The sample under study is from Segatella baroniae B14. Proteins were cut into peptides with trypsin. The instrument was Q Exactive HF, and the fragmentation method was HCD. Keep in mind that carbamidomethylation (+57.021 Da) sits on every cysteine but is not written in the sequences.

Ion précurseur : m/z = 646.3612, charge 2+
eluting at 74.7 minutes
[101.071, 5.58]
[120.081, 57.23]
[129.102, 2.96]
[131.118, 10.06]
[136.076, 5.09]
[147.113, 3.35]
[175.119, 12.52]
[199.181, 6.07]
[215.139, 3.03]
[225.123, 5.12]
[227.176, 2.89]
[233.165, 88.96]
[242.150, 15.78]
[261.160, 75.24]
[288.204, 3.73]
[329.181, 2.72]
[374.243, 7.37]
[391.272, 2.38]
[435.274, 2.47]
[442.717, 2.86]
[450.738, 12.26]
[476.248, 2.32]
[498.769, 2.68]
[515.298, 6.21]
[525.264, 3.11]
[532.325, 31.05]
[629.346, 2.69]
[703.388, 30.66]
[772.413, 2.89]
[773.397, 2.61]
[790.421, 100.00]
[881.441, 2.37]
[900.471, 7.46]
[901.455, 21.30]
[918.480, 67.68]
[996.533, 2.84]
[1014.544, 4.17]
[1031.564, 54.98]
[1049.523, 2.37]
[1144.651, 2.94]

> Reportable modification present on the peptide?
None to report.

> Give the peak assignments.
175.119 = y1, 288.204 = y2, 435.274 = y3, 532.325 = y4, 703.388 = y6, 790.421 = y7, 918.480 = y8, 1031.564 = y9, 1144.651 = y10, 261.160 = b2, 374.243 = b3, 515.298 = y4-17, 629.346 = y5-17, 772.413 = y7-18, 773.397 = y7-17, 900.471 = y8-18, 901.455 = y8-17, 450.738 = y8-18(2+), 1014.544 = y9-17, 233.165 = a2, 199.181 = int(LL-28), 227.176 = int(LL), 242.150 = int(LQ), 329.181 = int(LQS), 101.071 = immonium Q, 120.081 = immonium F

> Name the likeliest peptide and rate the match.
FLLQSGNPFLR [near certain, 99%]

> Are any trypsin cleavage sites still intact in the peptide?
None present.